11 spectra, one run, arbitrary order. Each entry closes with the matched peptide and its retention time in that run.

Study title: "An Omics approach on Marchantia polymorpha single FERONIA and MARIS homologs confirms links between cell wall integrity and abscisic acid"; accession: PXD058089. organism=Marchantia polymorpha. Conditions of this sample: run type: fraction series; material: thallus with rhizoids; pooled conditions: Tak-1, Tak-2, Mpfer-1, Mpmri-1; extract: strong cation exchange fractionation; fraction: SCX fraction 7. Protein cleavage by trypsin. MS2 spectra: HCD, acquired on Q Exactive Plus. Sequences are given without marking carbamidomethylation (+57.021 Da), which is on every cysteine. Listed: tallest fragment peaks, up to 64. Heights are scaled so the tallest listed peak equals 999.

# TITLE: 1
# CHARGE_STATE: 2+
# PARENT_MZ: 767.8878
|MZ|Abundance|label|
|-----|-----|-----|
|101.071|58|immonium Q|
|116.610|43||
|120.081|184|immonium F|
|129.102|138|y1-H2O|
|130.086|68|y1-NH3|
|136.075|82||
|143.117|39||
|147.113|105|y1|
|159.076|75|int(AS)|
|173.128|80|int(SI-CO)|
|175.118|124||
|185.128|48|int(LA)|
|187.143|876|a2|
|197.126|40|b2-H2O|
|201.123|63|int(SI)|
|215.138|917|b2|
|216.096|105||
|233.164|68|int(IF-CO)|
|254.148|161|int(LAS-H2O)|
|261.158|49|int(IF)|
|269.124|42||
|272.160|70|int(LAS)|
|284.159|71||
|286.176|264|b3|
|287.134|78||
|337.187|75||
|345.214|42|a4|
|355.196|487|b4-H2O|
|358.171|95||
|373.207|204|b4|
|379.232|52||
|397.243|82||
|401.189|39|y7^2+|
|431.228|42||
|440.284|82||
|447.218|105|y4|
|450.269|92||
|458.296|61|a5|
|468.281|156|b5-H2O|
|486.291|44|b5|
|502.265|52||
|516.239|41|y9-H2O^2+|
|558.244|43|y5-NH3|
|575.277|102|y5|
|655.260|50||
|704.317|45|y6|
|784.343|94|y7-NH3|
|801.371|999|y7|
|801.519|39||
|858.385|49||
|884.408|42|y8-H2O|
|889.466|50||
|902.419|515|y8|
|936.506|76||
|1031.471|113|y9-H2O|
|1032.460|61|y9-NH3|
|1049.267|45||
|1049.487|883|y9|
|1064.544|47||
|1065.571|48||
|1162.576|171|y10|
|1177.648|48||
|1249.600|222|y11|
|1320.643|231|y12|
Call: TLASIFTPEQNGEK
Match confidence: 0.99
Probable co-eluting peptide: NTAALQGNITFSVAK, charge 2, m/z 767.91; its peaks: 216.096 [b2], 287.134 [b3], 358.171 [b4], 936.506 [y9], 1177.648 [y11]
Eluted at 73.5 min

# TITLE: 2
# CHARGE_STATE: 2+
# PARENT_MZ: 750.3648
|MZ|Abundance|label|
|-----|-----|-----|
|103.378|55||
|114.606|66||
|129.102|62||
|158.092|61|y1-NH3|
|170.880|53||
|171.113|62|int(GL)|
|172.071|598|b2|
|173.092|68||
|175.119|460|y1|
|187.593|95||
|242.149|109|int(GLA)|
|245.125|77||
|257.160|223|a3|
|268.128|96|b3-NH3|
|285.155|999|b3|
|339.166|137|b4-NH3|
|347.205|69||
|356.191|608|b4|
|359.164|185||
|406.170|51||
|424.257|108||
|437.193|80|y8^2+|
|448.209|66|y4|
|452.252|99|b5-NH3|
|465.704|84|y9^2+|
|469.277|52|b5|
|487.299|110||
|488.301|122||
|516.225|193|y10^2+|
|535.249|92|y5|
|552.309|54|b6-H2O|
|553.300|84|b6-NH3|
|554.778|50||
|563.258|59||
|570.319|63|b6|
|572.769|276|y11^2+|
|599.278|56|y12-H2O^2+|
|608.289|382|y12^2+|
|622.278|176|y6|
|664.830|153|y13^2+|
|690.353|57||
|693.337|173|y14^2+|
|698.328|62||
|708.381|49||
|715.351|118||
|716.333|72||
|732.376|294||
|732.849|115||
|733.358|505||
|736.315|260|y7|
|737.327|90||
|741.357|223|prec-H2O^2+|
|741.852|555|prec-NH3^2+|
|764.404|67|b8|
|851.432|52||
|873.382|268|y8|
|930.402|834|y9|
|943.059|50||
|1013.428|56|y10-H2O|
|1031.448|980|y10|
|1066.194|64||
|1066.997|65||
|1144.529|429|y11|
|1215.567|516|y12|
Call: NGLALTGHNSSSGER
Match confidence: 0.99
Eluted at 25.8 min

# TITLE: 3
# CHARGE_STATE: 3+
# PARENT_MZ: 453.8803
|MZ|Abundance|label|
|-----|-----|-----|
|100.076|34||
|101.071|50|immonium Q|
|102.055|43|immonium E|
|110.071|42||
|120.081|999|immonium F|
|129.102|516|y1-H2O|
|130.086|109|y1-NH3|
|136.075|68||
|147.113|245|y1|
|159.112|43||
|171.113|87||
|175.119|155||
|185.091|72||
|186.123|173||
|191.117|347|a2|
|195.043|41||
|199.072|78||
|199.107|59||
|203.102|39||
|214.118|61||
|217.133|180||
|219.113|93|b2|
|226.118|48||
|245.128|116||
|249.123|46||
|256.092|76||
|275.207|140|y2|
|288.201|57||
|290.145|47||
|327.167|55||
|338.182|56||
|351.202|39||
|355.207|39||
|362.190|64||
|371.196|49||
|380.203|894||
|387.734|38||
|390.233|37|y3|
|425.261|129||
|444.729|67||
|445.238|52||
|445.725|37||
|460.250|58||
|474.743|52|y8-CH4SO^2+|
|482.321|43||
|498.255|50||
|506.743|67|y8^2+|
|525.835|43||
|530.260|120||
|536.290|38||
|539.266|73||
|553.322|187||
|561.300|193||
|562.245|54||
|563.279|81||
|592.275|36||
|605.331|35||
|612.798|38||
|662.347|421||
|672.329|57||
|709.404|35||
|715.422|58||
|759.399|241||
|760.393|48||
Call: AFETM[+15.9949]QM[+15.9949]VDKK
Match confidence: 0.99
Eluted at 19.8 min

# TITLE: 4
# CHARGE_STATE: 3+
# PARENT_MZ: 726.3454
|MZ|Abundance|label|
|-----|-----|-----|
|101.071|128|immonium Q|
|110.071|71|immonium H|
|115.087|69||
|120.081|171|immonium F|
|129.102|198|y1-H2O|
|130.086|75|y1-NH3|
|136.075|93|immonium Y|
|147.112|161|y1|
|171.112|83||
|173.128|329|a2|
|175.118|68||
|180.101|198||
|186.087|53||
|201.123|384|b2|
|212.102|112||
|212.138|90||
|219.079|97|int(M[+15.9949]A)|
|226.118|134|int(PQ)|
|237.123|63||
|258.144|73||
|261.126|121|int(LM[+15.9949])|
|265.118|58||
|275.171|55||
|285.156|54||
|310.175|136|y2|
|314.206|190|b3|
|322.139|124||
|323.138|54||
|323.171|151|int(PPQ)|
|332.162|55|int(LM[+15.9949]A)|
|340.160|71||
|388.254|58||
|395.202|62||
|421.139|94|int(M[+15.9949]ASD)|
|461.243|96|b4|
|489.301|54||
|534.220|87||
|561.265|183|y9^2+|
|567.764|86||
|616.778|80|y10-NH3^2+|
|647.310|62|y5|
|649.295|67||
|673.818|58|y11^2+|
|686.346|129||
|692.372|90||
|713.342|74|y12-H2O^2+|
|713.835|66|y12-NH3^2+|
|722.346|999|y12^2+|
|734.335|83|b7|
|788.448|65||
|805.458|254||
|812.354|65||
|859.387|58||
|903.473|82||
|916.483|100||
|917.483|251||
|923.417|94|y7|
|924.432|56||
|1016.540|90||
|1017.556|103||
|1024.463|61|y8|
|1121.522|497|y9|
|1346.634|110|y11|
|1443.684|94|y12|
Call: SLLM[+15.9949]ASDPPQPTFEHAEYK
Match confidence: 0.99
Eluted at 70.4 min

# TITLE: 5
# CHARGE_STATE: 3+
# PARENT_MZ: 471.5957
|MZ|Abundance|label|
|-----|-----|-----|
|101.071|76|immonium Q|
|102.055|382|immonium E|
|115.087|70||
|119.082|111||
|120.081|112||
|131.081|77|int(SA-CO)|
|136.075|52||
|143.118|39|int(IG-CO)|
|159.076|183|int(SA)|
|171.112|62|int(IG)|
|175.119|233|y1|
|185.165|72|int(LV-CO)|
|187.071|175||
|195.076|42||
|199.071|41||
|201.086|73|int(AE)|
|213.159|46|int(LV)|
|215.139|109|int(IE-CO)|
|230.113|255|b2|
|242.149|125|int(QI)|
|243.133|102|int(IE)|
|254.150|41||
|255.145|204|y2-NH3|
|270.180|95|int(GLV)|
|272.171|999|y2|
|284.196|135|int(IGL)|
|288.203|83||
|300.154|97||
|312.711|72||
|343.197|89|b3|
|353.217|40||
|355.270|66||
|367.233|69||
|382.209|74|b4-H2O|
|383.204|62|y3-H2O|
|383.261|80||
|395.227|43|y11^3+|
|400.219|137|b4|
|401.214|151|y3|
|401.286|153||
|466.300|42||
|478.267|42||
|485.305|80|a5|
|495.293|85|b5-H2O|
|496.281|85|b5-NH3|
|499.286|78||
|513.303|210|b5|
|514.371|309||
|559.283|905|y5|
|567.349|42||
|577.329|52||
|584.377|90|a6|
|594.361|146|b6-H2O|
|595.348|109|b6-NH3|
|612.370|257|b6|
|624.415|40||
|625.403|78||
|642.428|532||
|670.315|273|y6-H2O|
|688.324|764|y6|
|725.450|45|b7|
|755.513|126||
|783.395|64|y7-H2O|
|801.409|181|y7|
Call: TQIGLVIESAEPR
Match confidence: 0.99
Probable co-eluting peptide: DAIQIIIR, charge 2, m/z 471.29; its peaks: 187.071 [b2], 288.203 [y2], 300.154 [b3], 401.286 [y3], 514.371 [y4], 642.428 [y5], 755.513 [y6]
Eluted at 76.2 min

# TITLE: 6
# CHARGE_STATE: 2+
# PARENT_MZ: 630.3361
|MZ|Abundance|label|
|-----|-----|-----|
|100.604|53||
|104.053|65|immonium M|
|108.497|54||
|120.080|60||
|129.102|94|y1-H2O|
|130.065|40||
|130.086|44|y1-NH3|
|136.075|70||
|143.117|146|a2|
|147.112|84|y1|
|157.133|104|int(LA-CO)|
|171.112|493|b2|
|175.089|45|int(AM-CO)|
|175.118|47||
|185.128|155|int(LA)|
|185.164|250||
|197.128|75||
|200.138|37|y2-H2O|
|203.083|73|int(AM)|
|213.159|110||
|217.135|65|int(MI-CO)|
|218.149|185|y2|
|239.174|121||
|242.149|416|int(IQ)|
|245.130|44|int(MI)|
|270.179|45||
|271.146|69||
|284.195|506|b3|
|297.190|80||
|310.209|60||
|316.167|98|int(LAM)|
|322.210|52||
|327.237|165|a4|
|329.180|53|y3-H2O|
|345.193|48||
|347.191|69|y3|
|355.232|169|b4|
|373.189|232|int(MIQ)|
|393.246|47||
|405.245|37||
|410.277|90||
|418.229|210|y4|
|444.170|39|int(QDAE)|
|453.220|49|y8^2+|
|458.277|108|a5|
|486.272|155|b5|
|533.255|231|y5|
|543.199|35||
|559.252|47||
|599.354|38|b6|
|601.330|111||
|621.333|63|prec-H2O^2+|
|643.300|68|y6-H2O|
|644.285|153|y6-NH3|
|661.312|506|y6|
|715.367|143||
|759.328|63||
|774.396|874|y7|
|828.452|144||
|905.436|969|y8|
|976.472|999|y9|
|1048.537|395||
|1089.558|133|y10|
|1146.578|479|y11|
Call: IGLAMIQDAEAK
Match confidence: 0.99
Probable co-eluting peptide: LVGYINPESLR, charge 2, m/z 630.85; its peaks: 175.118 [y1], 213.159 [b2], 270.179 [b3], 601.330 [y5], 715.367 [y6], 828.452 [y7], 1048.537 [y9]
Eluted at 74.8 min

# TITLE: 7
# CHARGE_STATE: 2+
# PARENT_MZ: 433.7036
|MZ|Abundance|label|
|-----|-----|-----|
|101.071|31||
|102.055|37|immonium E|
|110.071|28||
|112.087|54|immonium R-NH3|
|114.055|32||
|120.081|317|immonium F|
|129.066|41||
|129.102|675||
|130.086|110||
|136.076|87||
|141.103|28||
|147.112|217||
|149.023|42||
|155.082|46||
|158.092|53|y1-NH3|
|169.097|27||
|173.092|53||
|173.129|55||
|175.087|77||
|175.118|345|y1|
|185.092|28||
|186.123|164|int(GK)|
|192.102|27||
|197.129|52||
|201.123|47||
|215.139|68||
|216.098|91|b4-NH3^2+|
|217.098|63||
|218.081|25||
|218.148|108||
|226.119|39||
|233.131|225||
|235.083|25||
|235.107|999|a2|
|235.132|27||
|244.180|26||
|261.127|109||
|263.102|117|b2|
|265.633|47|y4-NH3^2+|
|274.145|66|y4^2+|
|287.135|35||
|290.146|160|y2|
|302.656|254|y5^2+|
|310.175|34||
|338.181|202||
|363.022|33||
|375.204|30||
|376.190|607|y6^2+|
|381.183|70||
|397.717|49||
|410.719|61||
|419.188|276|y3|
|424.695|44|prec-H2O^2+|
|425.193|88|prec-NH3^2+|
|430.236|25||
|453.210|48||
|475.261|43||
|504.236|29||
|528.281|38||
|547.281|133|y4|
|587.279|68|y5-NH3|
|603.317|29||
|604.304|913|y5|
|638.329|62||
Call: DFGKEDR
Match confidence: 0.99
Eluted at 8.2 min

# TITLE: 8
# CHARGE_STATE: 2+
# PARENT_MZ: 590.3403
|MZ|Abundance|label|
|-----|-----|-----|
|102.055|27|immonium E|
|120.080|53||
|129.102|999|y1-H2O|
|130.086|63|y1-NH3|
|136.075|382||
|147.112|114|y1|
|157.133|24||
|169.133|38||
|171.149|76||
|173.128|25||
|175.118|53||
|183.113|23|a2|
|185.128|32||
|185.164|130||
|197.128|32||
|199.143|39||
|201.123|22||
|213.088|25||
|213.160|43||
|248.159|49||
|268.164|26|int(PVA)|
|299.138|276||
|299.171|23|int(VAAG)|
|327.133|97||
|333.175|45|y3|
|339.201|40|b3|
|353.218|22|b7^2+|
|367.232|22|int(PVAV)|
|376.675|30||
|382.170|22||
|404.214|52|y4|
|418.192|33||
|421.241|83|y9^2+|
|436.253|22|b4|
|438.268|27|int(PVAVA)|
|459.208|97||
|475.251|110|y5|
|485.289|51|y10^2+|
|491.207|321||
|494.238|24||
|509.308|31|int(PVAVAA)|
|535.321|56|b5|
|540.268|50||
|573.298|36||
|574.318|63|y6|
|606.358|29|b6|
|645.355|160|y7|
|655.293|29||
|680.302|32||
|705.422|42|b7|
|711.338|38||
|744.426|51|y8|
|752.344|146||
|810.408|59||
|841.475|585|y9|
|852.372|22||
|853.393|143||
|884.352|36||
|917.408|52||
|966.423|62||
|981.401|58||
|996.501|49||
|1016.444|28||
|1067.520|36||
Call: [-17.0265]-QVKPVAVAAGEK
Match confidence: 0.99
Eluted at 43.0 min

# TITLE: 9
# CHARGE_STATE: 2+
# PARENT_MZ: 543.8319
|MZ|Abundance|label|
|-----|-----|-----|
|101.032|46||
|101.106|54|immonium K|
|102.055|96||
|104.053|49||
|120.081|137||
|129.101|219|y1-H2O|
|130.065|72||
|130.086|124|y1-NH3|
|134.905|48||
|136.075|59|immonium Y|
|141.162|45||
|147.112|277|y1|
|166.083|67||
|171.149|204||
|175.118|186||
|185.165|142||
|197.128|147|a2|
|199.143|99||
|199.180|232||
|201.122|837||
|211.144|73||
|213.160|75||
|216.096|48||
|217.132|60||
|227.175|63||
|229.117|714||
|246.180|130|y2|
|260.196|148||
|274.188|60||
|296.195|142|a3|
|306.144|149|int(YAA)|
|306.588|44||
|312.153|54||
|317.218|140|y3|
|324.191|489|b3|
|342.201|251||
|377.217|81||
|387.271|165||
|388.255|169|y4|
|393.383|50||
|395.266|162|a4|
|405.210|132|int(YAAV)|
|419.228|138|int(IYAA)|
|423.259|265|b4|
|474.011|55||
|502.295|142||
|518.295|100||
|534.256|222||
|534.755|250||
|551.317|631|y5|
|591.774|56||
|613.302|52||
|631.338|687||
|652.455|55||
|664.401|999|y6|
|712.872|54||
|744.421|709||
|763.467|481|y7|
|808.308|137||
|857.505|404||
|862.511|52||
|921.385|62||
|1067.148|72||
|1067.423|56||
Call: [-17.0265]-QIVVIYAAVK
Match confidence: 0.99
Eluted at 90.6 min

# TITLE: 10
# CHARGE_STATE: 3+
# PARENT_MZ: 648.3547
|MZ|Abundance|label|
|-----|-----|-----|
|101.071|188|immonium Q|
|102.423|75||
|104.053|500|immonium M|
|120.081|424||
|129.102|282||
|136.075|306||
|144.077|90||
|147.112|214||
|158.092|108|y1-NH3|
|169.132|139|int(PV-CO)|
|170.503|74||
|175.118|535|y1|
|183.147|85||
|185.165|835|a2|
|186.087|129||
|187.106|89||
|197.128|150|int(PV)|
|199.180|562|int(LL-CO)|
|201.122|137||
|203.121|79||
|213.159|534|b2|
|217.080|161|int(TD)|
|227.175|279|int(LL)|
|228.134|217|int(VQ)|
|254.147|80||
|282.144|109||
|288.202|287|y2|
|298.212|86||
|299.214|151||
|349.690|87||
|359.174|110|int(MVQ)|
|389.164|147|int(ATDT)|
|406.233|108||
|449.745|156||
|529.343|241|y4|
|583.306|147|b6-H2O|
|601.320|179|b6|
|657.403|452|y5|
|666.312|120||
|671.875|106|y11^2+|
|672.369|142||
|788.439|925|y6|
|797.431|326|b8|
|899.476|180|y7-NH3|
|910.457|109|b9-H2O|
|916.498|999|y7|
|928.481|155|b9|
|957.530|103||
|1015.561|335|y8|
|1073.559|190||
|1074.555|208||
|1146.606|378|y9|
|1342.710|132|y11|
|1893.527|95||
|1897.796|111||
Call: VLATDTPVMVQMQQLLR
Match confidence: 0.99
Eluted at 93.4 min

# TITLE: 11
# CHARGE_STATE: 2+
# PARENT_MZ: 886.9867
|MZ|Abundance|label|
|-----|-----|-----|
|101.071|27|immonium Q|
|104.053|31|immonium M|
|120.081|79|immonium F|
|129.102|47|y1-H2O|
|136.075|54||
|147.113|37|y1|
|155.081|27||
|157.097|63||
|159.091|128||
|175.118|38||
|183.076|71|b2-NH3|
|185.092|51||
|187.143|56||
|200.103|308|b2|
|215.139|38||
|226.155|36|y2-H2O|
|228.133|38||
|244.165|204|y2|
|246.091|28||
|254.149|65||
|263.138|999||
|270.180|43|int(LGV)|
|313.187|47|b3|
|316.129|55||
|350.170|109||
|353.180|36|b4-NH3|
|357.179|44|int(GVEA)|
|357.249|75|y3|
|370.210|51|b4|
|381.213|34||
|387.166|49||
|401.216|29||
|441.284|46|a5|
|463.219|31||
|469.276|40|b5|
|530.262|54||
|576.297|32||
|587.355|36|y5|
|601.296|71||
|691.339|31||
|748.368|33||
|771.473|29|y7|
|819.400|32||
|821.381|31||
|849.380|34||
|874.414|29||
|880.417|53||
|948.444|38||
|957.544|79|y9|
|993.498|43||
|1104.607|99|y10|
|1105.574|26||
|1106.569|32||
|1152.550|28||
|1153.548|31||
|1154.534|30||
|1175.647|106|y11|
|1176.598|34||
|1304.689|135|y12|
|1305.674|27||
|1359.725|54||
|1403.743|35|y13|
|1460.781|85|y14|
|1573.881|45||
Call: AQLGVEAFADALMVIPK
Match confidence: 0.99
Eluted at 98.2 min